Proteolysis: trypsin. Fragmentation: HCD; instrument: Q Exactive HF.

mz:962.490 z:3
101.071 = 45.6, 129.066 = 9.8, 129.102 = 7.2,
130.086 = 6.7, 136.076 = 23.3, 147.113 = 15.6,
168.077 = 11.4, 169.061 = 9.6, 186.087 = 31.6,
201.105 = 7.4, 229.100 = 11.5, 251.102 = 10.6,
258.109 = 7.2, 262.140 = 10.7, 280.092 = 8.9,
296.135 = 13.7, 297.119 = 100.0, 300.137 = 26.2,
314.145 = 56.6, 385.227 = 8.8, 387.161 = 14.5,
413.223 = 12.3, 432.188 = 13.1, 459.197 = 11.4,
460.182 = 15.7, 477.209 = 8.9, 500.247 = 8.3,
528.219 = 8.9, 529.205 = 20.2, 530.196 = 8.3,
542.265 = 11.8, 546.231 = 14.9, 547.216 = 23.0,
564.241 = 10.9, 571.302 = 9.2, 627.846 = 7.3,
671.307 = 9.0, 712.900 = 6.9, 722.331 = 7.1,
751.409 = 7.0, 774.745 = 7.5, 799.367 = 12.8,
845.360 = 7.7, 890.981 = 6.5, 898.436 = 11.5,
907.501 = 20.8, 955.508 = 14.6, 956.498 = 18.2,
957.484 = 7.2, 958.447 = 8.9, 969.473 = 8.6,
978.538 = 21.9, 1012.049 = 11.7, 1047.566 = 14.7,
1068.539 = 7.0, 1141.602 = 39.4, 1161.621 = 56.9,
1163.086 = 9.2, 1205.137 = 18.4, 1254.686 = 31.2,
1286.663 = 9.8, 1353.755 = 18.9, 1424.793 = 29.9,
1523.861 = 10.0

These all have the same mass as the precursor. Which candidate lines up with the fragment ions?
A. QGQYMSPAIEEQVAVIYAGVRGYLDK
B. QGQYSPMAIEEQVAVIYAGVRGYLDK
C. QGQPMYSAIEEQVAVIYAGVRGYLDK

Result: B, QGQYSPMAIEEQVAVIYAGVRGYLDK. Matched b and y ions per candidate: 22 for A, 24 for B and 20 for C.

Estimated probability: 99%
Fragment assignments:
m/z 297.12: b3-NH3
m/z 1161.62: y21^2
m/z 314.15: b3
m/z 101.07: a1
m/z 1141.60: y10
m/z 186.09: b2
m/z 1254.69: y11
m/z 1424.79: y13
m/z 300.14: int. PMA
m/z 136.08: imm. Y
m/z 547.22: b5-NH3
m/z 978.54: y9
m/z 907.50: y8
m/z 1353.76: y12
m/z 1205.14: y22^2
m/z 460.18: b4-NH3
m/z 147.11: y1
m/z 546.23: b5-H2O
m/z 1047.57: y19^2
m/z 955.51: y17^2
m/z 296.14: b3-H2O
m/z 413.22: int. PMAI
m/z 542.27: int. PMAIE
m/z 1012.05: y18^2
m/z 229.10: int. PM
m/z 168.08: b2-H2O
m/z 459.20: b4-H2O
m/z 564.24: b5
m/z 262.14: y2
m/z 251.10: int. YS
m/z 1523.86: y14
m/z 1286.66: y23^2
m/z 129.07: int. AG
m/z 169.06: b2-NH3
m/z 571.30: y10^2
m/z 671.31: int. PMAIEE
m/z 477.21: b4
m/z 958.45: b9-H2O
m/z 845.36: b8-H2O
m/z 201.11: int. PM-CO
m/z 627.85: y11^2
m/z 258.11: int. EQ
m/z 129.10: y1-H2O
m/z 751.41: y6
m/z 712.90: y13^2
m/z 130.09: y1-NH3
m/z 890.98: y16^2